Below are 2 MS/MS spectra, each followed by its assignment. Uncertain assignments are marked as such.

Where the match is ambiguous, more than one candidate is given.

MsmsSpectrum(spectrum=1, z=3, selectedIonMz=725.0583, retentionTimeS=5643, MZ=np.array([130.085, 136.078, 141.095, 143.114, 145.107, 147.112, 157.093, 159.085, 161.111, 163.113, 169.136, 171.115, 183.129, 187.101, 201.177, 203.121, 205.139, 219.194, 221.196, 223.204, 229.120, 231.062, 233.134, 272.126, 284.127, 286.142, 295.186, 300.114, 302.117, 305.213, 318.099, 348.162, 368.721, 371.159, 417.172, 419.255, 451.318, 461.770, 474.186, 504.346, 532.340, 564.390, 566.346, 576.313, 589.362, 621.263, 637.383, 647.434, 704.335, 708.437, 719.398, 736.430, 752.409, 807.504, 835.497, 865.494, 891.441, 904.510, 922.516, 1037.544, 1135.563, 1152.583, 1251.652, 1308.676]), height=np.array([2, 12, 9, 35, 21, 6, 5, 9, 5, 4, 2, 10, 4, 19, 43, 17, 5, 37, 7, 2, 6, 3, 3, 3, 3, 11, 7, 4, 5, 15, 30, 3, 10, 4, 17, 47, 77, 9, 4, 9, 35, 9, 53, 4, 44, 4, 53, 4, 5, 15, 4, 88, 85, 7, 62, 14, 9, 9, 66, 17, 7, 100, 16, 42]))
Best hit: (+304.21)-NIGFVSDDVGLDADK(+304.21)
Probability: 75%
Could also be: other - 25%
Fragment ions: 229.12 is LD internal | 231.06 is DD internal | 272.13 is DVG internal | 286.14 is GLD internal | 305.21 is intact tag | 419.26 is b1 | 451.32 is y1 | 504.35 is a2 | 532.34 is b2 | 566.35 is y2 | 589.36 is b3 | 637.38 is y3 | 708.44 is a4 | 719.40 is b4-17 | 736.43 is b4 | 752.41 is y4 | 807.50 is a5 | 835.50 is b5 | 865.49 is y5 | 1135.56 is b8-17 | 1152.58 is b8 | 1251.65 is b9 | 1308.68 is b10

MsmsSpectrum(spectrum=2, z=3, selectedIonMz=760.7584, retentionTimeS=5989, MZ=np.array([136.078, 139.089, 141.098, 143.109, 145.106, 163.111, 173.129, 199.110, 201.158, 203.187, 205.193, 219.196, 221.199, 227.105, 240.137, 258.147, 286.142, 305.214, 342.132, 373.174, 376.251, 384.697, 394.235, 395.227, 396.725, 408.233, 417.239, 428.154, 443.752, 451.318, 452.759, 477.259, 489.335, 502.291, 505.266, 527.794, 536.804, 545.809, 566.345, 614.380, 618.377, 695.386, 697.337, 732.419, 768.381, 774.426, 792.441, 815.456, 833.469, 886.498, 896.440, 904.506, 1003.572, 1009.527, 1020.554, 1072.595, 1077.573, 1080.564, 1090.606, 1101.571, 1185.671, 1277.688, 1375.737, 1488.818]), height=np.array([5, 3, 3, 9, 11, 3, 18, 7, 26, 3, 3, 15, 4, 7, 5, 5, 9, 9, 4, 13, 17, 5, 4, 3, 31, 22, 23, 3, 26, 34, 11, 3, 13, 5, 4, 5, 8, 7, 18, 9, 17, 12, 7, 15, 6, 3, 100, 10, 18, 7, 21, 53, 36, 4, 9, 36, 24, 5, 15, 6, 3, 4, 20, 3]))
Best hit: (+304.21)-ALENTAVSIGDLPEDK(+304.21)
Probability: 75%
Could also be: other - 25%
Fragment ions: 258.15 is AVS internal | 286.14 is IGD internal | 305.21 is intact tag | 342.13 is PED internal | 373.17 is SIGD internal | 376.25 is b1 | 396.73 is y4^2+ | 451.32 is y1 | 489.34 is b2 | 566.35 is y2 | 618.38 is b3 | 695.39 is y3 | 732.42 is b4 | 774.43 is y4-18 | 792.44 is y4 | 815.46 is b5-18 | 833.47 is b5 | 886.50 is b6-18 | 904.51 is b6 | 1003.57 is b7 | 1020.55 is y6 | 1072.60 is b8-18 | 1077.57 is y7 | 1090.61 is b8 | 1185.67 is b9-18 | 1277.69 is y9 | 1375.74 is b11 | 1488.82 is b12

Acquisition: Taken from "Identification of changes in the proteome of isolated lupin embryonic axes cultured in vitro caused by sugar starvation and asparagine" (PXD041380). Species in the dataset: Lupinus albus and Lupinus mutabilis. The study asks how sugar starvation and asparagine feeding change the proteome of lupin embryonic axes, with a focus on lipid breakdown, peroxisomes and autophagy. Embryonic axes of white lupin and Andean lupin were isolated from imbibed seeds and cultured for 96 h in the dark on Heller medium with or without 60 mM sucrose, each with or without 35 mM asparagine. Proteins were compared by multiplexed iTRAQ labelling in three independent experiments. Axes ground in liquid nitrogen, Tris buffer extraction, TCA/acetone precipitation, FASP digestion, iTRAQ 8plex labelling, pooled, high-pH reversed-phase fractionation (25 fractions), LC-MS/MS on Q Exactive. Experimental condition: material: embryonic axes; time: 96 h in vitro culture; medium: Heller medium. Enzymatic digestion was performed using trypsin. Acquisition instrument: Q Exactive.